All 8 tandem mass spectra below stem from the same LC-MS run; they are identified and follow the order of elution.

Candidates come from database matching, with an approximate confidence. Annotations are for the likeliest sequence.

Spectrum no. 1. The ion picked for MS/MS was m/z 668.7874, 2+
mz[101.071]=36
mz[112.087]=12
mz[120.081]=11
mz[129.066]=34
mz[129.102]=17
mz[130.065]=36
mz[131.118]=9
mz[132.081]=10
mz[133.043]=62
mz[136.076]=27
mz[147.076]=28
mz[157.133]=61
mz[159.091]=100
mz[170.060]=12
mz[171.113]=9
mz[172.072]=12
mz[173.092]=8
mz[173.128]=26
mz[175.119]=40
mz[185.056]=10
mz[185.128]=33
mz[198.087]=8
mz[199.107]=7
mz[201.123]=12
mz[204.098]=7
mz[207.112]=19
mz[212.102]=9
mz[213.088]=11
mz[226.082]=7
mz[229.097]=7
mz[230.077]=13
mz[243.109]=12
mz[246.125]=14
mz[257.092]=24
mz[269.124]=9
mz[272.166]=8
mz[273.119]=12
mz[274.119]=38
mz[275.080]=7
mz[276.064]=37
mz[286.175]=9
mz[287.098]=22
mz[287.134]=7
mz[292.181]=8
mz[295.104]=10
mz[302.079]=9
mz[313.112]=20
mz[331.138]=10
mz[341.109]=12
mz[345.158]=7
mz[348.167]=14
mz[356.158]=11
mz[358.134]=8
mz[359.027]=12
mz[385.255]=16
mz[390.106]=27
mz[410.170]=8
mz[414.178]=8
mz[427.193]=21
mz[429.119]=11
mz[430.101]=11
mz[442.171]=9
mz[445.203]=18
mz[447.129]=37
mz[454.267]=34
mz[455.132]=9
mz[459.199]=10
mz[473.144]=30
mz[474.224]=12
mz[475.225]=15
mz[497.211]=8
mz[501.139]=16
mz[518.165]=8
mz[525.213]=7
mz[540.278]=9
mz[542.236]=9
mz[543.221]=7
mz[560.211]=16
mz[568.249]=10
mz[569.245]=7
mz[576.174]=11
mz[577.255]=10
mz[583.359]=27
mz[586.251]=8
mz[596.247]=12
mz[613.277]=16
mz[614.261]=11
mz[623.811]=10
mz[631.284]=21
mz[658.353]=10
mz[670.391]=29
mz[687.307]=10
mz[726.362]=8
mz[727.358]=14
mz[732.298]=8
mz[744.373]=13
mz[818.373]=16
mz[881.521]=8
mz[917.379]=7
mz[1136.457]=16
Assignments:
mz,ion
147.076,y2
204.098,y3
274.119,b2
331.138,b3
459.199,b4
631.284,b6
744.373,b7
129.066,y2-H2O
576.174,y6-NH3
442.171,b4-NH3
542.236,b5-H2O
543.221,b5-NH3
613.277,b6-H2O
614.261,b6-NH3
726.362,b7-H2O
246.125,a2
101.071,immonium Q
133.043,immonium C(cam)
159.091,immonium W
First choice: WSGQTAIC[Carbamidomethyl]DNGAG (near certain, 99%)
Theoretical neutral mass: 1335.5514 Da
Share of listed intensity explained: 27%
Cleavages seen: 7 of 12

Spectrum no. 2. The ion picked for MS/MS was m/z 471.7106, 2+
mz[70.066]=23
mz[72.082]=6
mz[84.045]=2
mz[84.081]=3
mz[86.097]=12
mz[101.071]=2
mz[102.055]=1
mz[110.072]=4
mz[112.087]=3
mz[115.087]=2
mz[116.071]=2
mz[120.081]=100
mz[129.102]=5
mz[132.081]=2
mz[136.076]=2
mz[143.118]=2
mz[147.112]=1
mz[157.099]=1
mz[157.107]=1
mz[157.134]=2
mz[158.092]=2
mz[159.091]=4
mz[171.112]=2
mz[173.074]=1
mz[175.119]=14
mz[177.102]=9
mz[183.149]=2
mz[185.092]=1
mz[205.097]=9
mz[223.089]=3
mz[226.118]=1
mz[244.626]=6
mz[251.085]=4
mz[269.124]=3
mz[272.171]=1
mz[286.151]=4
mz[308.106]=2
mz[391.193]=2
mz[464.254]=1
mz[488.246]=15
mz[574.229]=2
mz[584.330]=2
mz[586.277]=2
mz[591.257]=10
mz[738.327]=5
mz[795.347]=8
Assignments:
mz,ion
175.119,y1
391.193,y3
488.246,y4
244.626,y4^2
591.257,y5
738.327,y6
795.347,y7
205.097,b2
157.107,y1-H2O
158.092,y1-NH3
286.151,y2-H2O
574.229,y5-NH3
177.102,a2
185.092,int PS
223.089,int FC-CO
251.085,int FC
308.106,int GFC
70.066,immonium P
84.045,immonium E-H2O
102.055,immonium E
112.087,immonium R-NH3
120.081,immonium F
First choice: FGFCPSER (near certain, 99%)
Theoretical neutral mass: 941.4065 Da
Share of listed intensity explained: 78%
Cleavages seen: 6 of 7

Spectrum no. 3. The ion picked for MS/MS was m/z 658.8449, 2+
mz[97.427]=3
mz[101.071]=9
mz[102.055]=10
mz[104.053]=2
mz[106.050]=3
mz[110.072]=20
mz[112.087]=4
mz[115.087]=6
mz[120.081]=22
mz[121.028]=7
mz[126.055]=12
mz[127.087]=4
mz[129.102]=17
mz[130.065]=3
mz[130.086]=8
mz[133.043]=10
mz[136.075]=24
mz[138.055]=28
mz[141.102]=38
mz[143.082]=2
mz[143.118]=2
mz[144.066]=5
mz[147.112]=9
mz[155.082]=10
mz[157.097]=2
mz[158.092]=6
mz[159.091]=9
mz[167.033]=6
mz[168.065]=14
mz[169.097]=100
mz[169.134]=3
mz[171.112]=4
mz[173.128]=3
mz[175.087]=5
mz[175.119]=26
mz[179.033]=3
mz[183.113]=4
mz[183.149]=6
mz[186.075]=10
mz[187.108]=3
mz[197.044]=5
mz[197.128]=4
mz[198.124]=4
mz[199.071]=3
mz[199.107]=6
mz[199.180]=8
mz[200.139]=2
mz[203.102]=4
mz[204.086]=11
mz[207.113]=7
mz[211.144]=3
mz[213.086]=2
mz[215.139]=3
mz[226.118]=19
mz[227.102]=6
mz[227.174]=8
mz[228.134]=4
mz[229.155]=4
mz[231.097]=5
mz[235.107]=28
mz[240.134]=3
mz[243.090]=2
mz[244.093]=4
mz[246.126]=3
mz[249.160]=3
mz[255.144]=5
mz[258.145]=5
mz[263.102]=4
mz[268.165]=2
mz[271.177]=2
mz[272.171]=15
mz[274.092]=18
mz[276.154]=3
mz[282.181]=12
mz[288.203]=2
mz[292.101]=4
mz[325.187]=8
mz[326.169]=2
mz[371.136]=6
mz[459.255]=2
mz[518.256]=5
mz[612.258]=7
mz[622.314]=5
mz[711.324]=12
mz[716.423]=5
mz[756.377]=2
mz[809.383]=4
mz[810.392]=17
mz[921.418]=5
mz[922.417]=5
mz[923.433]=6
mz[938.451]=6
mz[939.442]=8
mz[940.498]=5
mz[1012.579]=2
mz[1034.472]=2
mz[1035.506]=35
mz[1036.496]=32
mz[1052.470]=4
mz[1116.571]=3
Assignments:
mz,ion
175.119,y1
612.258,y4
711.324,y5
810.392,y6
938.451,y7
1035.506,y8
518.256,y8^2
169.097,b2
282.181,b3
158.092,y1-NH3
921.418,y7-NH3
141.102,a2
325.187,int PQV
101.071,immonium Q
112.087,immonium R-NH3
133.043,immonium C(cam)
136.075,immonium Y
922.417,y7-NH3+i
First choice: PALPQVVC[Carbamidomethyl]NYR (near certain, 99%)
Theoretical neutral mass: 1315.6707 Da
Share of listed intensity explained: 38%
Cleavages seen: 7 of 10

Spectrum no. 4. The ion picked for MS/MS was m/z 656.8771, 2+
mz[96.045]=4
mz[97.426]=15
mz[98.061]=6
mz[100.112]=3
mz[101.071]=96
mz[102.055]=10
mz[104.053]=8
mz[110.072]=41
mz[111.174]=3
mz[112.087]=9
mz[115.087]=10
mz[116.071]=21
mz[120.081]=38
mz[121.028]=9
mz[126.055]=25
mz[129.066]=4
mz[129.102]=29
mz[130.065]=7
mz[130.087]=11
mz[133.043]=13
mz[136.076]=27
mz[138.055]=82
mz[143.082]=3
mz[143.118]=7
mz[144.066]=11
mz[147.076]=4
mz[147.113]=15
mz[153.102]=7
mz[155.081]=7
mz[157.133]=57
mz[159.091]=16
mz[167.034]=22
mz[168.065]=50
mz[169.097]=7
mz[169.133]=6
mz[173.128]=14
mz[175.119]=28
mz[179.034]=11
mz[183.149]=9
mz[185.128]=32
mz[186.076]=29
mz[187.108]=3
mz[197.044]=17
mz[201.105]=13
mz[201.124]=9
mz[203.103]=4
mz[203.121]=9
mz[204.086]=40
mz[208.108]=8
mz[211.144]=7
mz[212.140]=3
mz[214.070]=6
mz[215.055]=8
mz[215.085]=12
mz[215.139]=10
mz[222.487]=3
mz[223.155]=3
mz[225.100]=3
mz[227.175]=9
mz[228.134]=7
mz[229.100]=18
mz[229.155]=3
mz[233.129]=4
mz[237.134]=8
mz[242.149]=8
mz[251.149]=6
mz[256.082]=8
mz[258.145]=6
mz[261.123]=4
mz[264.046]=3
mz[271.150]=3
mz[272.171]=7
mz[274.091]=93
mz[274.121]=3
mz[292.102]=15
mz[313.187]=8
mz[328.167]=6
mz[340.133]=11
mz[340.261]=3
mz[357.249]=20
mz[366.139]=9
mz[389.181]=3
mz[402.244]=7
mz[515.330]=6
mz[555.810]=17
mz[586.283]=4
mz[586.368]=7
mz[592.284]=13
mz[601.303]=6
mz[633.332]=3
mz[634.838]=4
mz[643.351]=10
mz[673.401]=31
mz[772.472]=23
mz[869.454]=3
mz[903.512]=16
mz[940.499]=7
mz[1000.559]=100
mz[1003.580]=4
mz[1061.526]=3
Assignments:
mz,ion
175.119,y1
402.244,y3
515.330,y4
586.368,y5
673.401,y6
772.472,y7
903.512,y8
1000.559,y9
185.128,b2
313.187,b3
555.810,y10-H2O^2
157.133,a2
258.145,int VSA
328.167,int PMV
101.071,immonium Q
104.053,immonium M
112.087,immonium R-NH3
First choice: ALQPMVSALNIR (near certain, 99%)
Theoretical neutral mass: 1311.7333 Da
Share of listed intensity explained: 30%
Cleavages seen: 9 of 11

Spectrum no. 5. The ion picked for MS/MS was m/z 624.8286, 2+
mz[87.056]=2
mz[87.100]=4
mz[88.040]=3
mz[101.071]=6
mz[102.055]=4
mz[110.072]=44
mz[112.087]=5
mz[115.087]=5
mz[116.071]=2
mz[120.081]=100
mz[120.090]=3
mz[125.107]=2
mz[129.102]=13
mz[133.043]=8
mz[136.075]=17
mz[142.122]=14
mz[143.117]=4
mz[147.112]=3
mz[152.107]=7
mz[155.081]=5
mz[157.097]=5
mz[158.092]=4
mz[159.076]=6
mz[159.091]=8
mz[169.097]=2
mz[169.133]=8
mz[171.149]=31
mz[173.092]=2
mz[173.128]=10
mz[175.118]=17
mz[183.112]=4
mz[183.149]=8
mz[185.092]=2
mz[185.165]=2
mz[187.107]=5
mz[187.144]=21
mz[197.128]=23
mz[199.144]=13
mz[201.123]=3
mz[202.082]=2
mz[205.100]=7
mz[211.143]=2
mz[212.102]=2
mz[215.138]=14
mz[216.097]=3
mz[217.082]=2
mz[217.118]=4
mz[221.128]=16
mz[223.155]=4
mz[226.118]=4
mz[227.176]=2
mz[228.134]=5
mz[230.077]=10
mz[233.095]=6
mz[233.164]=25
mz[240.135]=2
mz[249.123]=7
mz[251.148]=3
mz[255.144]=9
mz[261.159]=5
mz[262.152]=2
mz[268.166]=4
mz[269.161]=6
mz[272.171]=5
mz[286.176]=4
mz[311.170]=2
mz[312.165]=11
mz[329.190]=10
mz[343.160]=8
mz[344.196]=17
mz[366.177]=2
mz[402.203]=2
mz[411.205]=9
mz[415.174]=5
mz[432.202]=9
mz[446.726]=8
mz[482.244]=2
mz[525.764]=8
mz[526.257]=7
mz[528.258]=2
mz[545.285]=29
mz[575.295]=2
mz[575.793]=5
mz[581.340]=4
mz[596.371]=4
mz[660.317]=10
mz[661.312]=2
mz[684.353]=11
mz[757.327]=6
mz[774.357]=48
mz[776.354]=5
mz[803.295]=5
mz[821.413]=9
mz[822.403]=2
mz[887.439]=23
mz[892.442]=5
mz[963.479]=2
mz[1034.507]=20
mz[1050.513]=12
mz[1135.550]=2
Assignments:
mz,ion
175.118,y1
272.171,y2
329.190,y3
432.202,y4
545.285,y5
660.317,y6
774.357,y7
887.439,y8
1034.507,y9
1135.550,y10
215.138,b2
158.092,y1-NH3
255.144,y2-NH3
312.165,y3-NH3
415.174,y4-NH3
528.258,y5-NH3
757.327,y7-NH3
197.128,b2-H2O
344.196,b3-H2O
187.144,a2
155.081,int GP
202.082,int ND-CO
221.128,int TF-CO
228.134,int IN
230.077,int ND
233.164,int FI-CO
249.123,int TF
261.159,int FI
343.160,int IND
87.056,immonium N
88.040,immonium D
112.087,immonium R-NH3
120.081,immonium F
First choice: LTFINDLCGPR (near certain, 99%)
Theoretical neutral mass: 1247.6332 Da
Share of listed intensity explained: 54%
Cleavages seen: 10 of 10

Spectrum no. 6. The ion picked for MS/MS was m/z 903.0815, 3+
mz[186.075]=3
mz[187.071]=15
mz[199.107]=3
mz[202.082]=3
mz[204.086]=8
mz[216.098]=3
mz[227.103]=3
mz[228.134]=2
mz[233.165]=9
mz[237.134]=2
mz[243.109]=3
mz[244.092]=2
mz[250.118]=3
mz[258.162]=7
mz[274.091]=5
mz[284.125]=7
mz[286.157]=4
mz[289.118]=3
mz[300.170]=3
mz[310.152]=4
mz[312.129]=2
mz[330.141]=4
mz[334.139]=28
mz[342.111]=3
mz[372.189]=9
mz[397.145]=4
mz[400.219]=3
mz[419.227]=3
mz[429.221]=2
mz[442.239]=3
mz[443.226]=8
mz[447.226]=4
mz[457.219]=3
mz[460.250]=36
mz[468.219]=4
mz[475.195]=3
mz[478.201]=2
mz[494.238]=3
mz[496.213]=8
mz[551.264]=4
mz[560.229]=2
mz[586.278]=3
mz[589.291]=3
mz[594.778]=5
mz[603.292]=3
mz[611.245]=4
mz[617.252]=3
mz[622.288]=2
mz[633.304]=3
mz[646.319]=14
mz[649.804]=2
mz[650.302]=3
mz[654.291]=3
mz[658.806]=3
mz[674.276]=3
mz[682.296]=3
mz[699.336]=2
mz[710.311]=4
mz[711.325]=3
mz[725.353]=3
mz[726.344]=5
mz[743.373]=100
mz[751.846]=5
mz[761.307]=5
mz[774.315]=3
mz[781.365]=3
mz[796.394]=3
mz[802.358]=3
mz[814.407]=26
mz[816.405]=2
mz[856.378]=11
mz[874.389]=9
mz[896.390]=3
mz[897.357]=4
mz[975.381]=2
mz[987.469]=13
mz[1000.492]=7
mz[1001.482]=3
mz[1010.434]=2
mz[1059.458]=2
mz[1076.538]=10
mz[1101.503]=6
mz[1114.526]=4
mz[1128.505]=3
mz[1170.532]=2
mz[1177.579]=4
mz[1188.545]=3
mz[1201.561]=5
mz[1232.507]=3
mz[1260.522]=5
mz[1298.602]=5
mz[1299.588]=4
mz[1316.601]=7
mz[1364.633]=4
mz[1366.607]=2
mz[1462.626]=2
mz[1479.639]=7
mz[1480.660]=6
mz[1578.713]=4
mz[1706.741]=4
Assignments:
mz,ion
460.250,y4
589.291,y5
646.319,y6
743.373,y7
372.189,y7^2
814.407,y8
1000.492,y9
1114.526,y10
1201.561,y11
1364.633,y12
1479.639,y13
1578.713,y14
187.071,b2
334.139,b3
447.226,b4
633.304,b5
1128.505,b10
1706.741,b15
1059.458,b19^2
442.239,y4-H2O
443.226,y4-NH3
725.353,y7-H2O
726.344,y7-NH3
796.394,y8-H2O
1462.626,y13-NH3
1316.601,y23-NH3^2
429.221,b4-H2O
419.227,a4
199.107,int PT
202.082,int SN
227.103,int EP
237.134,int HV
258.162,int WV-CO
284.125,int PGE
286.157,int WV
300.170,int IW
397.145,int DGSH
First choice: GEFIWVDGSHVDYSNWAPGEPTSR as its M+1 isotope (near certain, 99%)
Theoretical neutral mass: 2705.2146 Da
Share of listed intensity explained: 58%
Cleavages seen: 15 of 23

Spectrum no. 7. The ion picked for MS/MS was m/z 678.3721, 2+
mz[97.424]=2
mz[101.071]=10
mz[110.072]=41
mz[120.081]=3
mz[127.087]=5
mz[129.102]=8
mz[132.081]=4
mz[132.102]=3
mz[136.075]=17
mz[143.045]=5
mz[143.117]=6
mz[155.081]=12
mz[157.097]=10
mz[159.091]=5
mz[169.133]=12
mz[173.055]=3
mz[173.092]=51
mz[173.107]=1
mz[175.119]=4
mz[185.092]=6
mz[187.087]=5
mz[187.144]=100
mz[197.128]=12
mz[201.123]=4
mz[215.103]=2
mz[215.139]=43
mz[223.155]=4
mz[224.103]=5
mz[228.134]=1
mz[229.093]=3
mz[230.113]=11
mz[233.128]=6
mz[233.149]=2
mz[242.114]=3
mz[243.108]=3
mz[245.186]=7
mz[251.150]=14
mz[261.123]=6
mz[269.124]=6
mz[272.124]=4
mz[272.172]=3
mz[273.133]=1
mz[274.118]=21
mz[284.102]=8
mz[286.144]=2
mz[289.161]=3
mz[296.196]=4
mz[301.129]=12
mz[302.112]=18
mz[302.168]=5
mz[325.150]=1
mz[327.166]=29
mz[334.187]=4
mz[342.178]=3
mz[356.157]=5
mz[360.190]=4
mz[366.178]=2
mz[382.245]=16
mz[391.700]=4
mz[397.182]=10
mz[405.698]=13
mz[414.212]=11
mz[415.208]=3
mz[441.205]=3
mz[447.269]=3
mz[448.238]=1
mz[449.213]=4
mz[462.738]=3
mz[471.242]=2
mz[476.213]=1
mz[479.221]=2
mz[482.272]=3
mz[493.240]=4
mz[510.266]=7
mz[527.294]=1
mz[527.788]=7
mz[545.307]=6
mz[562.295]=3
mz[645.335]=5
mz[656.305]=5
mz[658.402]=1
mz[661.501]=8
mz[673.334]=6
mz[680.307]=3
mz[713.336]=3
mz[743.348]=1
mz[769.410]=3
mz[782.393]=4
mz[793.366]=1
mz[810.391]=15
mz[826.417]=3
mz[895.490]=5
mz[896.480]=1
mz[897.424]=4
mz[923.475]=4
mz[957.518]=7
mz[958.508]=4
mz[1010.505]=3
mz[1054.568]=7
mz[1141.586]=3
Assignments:
mz,ion
132.102,y1
245.186,y2
382.245,y3
545.307,y4
957.518,y8
1054.568,y9
527.788,y9^2
215.139,b2
302.168,b3
527.294,y4-H2O
562.295,y10-H2O^2
197.128,b2-H2O
187.144,a2
224.103,int SPG-H2O
242.114,int SPG
269.124,int PGN
356.157,int SPGN
397.182,int PGNQ
414.212,int LYH
510.266,int PGNQL
673.334,int PGNQLY
101.071,immonium Q
110.072,immonium H
136.075,immonium Y
First choice: TLSPGNQLYHLI (near certain, 99%)
Theoretical neutral mass: 1354.7245 Da
Share of listed intensity explained: 43%
Cleavages seen: 7 of 11

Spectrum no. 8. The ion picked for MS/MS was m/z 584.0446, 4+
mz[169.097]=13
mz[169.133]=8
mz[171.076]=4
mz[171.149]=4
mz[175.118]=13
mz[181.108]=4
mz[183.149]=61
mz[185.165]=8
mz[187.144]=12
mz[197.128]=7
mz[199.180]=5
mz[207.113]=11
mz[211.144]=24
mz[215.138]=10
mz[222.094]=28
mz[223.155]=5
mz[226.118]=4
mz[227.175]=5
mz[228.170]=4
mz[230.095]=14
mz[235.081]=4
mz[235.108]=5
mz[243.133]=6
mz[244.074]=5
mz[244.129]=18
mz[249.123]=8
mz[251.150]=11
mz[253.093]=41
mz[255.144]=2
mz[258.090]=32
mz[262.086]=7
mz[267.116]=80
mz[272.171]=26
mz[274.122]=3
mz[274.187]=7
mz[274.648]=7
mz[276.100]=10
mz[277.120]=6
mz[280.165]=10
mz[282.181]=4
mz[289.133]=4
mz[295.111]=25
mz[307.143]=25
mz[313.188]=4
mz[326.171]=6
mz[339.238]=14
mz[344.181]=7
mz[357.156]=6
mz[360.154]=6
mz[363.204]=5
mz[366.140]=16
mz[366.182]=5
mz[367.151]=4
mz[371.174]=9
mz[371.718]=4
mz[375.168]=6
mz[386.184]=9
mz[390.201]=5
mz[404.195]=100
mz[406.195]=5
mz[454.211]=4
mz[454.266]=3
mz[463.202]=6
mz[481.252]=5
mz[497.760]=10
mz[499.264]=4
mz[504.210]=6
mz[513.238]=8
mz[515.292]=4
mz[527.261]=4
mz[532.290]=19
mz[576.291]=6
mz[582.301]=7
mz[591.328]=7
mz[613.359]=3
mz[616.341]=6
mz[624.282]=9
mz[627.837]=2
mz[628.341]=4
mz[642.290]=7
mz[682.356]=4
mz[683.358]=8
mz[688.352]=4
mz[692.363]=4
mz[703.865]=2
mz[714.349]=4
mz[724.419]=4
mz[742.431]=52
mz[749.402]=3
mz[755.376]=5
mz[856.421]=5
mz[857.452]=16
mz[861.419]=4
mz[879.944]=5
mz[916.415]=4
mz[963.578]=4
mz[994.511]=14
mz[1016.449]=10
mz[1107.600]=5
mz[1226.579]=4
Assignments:
mz,ion
307.143,y2
404.195,y3
532.290,y4
742.431,y6
371.718,y6^2
857.452,y7
994.511,y8
497.760,y8^2
1107.600,y9
627.837,y10^2
692.363,y11^2
295.111,b2
463.202,b4
576.291,b5
289.133,y2-H2O
386.184,y3-H2O
628.341,y5-NH3
363.204,y6-NH3^2
683.358,y11-H2O^2
267.116,a2
282.181,int API
326.171,int DPI
339.238,int PIK
344.181,int TLE
357.156,int IC[Carbamidomethyl]T-H2O
371.174,int PIC[Carbamidomethyl]
375.168,int IC[Carbamidomethyl]T
390.201,int LEF
454.266,int DPIK
504.210,int C[Carbamidomethyl]TLE
527.261,int EFLH
714.349,int PIC[Carbamidomethyl]TLE
First choice: MYAPIC[Carbamidomethyl]TLEFLHDPIKPC[Carbamidomethyl]K (near certain, 99%)
Theoretical neutral mass: 2332.1418 Da
Share of listed intensity explained: 44%
Cleavages seen: 12 of 18

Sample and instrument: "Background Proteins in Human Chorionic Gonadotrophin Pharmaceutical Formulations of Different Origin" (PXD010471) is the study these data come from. Taxonomy: Homo sapiens. Digestion protease: trypsin. Measured on Q Exactive (HCD).